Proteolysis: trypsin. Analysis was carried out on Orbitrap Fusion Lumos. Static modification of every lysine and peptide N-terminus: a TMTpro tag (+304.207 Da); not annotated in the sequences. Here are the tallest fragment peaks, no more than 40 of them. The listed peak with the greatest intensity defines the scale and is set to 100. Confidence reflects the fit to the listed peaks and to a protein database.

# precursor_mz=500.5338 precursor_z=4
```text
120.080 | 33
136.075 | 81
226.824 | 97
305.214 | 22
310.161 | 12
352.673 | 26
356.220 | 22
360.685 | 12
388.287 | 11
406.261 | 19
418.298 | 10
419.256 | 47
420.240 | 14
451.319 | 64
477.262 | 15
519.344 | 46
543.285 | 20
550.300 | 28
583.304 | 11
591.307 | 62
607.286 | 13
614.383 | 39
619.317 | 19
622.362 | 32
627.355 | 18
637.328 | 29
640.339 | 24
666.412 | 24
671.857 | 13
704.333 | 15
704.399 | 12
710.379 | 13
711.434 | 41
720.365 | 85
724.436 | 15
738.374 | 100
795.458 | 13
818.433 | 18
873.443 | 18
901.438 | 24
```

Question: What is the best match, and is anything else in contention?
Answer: DGNLNLTGQAPYK
Probability correct: 99%

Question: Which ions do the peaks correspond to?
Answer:
| m/z | ion |
|---|---|
| 136.075 | immonium Y |
| 305.214 | whole tag |
| 356.220 | y3++ |
| 420.240 | b1+ |
| 451.319 | y1+ |
| 477.262 | b2+ |
| 591.307 | b3+ |
| 614.383 | y2+ |
| 711.434 | y3+ |
| 818.433 | b5+ |

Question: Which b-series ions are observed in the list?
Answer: b1, b2, b3 and b5.

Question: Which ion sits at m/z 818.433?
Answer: The peak at m/z 818.433 is assigned to b5+, which represents the first 5 residues (DGNLN), charge 1+.

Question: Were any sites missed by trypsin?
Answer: None were missed.